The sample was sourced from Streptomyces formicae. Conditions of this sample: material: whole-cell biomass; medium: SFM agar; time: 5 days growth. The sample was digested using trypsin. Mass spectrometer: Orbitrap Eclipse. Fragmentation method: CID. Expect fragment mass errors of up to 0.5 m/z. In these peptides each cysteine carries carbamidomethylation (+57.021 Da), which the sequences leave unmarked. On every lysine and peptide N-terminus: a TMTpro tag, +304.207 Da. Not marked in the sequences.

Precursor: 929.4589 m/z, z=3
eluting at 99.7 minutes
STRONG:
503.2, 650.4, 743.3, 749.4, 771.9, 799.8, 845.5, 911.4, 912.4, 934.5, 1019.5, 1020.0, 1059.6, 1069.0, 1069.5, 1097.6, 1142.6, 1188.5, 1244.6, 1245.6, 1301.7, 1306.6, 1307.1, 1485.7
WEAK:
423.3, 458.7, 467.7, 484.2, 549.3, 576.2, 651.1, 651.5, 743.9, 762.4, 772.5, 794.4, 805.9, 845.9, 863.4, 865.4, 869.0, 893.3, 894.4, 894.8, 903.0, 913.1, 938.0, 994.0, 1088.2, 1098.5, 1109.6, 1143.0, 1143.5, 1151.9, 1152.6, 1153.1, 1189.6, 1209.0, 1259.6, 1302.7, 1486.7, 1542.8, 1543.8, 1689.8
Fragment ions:
  1244.6 b(9)
  1097.6 b(8)
  650.4 y(5)
  1069.0 b(17)²⁺
  1301.7 b(10)
  749.4 y(6)
  1059.6 y(8)
  743.3 y(12)²⁺
  1019.5 b(16)²⁺
  912.4 y(7)
  1307.1 b(21)²⁺
  1188.5 y(9)
  771.9 y(13)²⁺
  1485.7 y(12)
  1142.6 b(18)²⁺
  503.2 y(4)
  1245.6 b(9) isotope
  934.5 b(7)
  799.8 b(13)²⁺
  1302.7 b(10) isotope
  1098.5 b(8) isotope
  1486.7 y(12) isotope
  845.9 y(14)²⁺
  938.0 b(15)²⁺
  1543.8 y(13) isotope
  1542.8 y(13)
  863.4 b(6)
  1259.6 y(10)
  576.2 b(3)
  1689.8 y(14)
  762.4 b(5)
  1189.6 y(9) isotope
Top candidate: TGIADTAYFGPEAEFYVFDNVR
Confidence: 0.99
Also possible: none found
Calculated mass: 2785.3560 Da
Intensity explained: 66%
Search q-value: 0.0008
From protein: Glutamine synthetase (KY5_2186, A0A291Q6Z0)
Observed mass: 2785.355 Da